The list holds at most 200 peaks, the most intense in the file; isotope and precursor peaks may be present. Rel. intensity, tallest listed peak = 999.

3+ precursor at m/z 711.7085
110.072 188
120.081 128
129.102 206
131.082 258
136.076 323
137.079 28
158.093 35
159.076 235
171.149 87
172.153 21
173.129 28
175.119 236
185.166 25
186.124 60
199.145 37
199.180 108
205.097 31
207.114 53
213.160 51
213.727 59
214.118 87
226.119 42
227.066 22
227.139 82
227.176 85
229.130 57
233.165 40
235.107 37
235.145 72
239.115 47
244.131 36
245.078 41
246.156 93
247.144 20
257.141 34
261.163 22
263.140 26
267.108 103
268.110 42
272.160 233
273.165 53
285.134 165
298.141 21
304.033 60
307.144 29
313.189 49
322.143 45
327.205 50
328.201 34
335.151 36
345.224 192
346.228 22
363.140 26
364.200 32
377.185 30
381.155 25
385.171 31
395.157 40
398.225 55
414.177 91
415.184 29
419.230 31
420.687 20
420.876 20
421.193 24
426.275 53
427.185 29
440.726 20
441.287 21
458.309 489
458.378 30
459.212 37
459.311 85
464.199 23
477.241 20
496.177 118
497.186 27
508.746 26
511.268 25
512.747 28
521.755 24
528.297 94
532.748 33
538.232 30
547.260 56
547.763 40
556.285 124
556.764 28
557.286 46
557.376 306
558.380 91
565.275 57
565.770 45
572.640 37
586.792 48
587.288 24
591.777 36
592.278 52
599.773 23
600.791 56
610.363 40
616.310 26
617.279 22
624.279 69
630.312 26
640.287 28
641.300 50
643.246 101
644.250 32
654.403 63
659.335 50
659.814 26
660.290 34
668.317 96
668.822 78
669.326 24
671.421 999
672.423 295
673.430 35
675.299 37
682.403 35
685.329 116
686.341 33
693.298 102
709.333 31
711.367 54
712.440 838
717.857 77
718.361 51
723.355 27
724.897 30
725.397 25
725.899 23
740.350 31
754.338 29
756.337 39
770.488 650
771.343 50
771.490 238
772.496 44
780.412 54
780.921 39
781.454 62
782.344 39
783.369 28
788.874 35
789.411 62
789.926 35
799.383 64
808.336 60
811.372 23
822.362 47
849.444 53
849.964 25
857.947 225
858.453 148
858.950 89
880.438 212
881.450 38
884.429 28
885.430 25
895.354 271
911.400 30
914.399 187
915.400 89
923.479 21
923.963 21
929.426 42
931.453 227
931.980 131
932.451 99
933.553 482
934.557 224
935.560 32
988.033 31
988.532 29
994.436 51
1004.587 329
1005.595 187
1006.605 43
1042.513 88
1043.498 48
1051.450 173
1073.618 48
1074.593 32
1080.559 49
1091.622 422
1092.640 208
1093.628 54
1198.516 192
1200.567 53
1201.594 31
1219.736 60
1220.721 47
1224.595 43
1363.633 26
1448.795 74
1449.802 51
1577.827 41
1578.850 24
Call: SAIFHENDKSAYVNVLVAR
Confidence: firm
Formula: C95H149N27O29; Source protein: Lipoprotein (HCBAA847_2157, A0AAI8QI34); Position in protein: 217-235; Species: Helicobacter cinaedi; Order not fixed by the main ion series: S1-A2, N7-D8
Peak identities: 671.421 [y6]; 770.488 [y7]; 458.309 [y4]; 933.553 [y8]; 1091.622 [y10]; 1004.587 [y9]; 136.076 [imm(Y)]; 557.376 [y5]; 672.423 [y6 M+1]; 131.082 [a2]; 771.490 [y7 M+1]; 175.119 [y1]; 159.076 [b2]; 272.160 [b3]; 857.947 [y15 2+]; 934.557 [y8 M+1]; 345.224 [y3]; 110.072 [imm(H)]; 914.399 [b8]; 1005.595 [y9 M+1]; 285.134 [internal FH]; 858.453 [y15 2+ M+1]; 120.081 [imm(F)]; 556.285 [b5]; 496.177 [internal HEND]; 685.329 [b6]; 267.108 [internal HE]; 246.156 [y2]; 414.177 [internal FHE]; 558.380 [y5 M+1]; 858.950 [y15 2+ M+2]; 915.400 [b8 M+1]; 214.118 [internal VN]; 459.311 [y4 M+1]; 1448.795 [y13]; 235.145 [internal YV-CO]; 789.411 [y14 2+]; 186.124 [internal VN-CO]; 229.130 [y2-NH3]; 600.791 [b11 2+]; 780.412 [y14-H2O 2+]; 1200.567 [b11]; 207.114 [internal AY-CO]; 273.165 [b3 M+1]; 592.278 [b11-NH3 2+]; 213.160 [internal VL]; 1449.802 [y13 M+1]; 327.205 [internal NVL]; 313.189 [internal VNV]; 1073.618 [y10-H2O]; 239.115 [internal HE-CO]; 557.286 [b5 M+1]; 772.496 [y7 M+2]; 1006.605 [y9 M+2]; 268.110 [internal HE M+1]; 1577.827 [y14]; 610.363 [y11 2+]; 782.344 [b7-NH3]; 235.107 [internal AY]; 244.131 [internal DK]; 591.777 [b11-H2O 2+]; 158.093 [y1-NH3]; 673.430 [y6 M+2]; 788.874 [b14 2+]; 257.141 [internal FH-CO]; 328.201 [y3-NH3]; 1074.593 [y10-NH3]; 935.560 [y8 M+2]; 419.230 [b4]; 988.033 [y17 2+]; 724.897 [y13 2+]; 377.185 [internal YVN]; 415.184 [internal FHE M+1]; 988.532 [y17 2+ M+1]; 137.079 [imm(Y) M+1]; 512.747 [b9-H2O 2+]; 497.186 [internal HEND M+1]; 263.140 [internal YV]; 1363.633 [b12]; 185.166 [internal VL-CO]; 725.397 [y13 2+ M+1]; 521.755 [b9 2+]; 725.899 [y13 2+ M+2]; 346.228 [y3 M+1]; 441.287 [y4-NH3]

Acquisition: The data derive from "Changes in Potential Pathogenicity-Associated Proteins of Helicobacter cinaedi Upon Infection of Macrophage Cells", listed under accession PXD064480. The sample was taken from Helicobacter cinaedi CCUG 18818 = ATCC BAA-847. Experimental condition: strain: ATCC BAA-847. Digestion of the proteins employed trypsin. Acquired on Q Exactive HF.